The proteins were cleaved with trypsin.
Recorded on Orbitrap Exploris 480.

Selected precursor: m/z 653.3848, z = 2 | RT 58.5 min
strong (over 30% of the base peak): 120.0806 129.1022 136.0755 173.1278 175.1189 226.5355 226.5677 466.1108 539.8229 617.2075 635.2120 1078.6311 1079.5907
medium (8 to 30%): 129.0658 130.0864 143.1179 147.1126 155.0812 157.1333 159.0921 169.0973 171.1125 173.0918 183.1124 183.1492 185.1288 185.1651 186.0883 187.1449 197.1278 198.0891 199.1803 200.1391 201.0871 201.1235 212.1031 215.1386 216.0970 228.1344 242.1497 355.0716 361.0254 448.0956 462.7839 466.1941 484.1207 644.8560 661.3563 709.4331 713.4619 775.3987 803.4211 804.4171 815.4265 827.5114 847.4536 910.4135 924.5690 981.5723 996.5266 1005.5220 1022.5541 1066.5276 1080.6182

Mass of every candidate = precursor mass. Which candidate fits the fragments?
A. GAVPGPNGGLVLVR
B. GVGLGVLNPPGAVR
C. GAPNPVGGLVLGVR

Result: A, GAVPGPNGGLVLVR.

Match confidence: 0.99
Fragment annotation: 175.1189 y1, 539.8229 y11^2+, 1078.6311 y11, 981.5723 y10, 462.7839 y9^2+, 228.1344 b3, 924.5690 y9, 200.1391 a3, 827.5114 y8, 129.0658 b2, 713.4619 y7